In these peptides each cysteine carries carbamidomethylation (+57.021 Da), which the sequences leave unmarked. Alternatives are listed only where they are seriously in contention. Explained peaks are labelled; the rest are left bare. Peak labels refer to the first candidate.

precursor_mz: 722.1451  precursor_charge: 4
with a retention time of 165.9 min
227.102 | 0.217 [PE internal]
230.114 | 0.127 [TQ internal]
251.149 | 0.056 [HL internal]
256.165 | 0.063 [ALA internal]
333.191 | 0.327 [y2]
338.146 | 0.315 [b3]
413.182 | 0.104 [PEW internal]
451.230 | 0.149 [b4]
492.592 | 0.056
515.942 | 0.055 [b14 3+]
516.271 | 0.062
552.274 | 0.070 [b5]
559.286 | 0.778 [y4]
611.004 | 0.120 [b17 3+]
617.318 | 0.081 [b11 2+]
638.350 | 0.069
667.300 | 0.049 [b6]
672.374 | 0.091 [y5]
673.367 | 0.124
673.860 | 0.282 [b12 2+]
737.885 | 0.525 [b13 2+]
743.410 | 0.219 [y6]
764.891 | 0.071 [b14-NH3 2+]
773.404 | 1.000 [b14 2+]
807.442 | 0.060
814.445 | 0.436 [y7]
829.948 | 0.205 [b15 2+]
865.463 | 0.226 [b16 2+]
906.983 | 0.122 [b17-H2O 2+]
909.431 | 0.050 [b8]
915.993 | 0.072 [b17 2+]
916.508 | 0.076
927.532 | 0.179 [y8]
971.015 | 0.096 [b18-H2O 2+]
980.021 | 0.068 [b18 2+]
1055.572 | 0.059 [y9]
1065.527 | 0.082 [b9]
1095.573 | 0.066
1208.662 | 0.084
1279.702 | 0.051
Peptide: AEHLTDEIRPALQALATQLAALPEWK
Est. probability: 0.99
PTMs: none | Elemental formula: C130H209N35O39 | Theoretical neutral mass: 2884.5447 Da | Mass error: +2.3 ppm | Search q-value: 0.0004 | Protein: Glutamate--tRNA ligase (gltX, Q1LLF7) | Location: 382-407 | Precursor neutral mass: 2884.551 Da | Order not fixed by the main ion series: A1-H3, E7-I8, P10-A11, P23-E24, W25-K26

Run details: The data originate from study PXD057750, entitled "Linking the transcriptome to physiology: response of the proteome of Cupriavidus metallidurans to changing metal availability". Sample species: Cupriavidus metallidurans CH34. Experimental condition: medium: Tris-buffered mineral salt medium with sodium gluconate. Digestion was done with trypsin. MS instrument: Orbitrap Exploris 480 | fragmentation: HCD.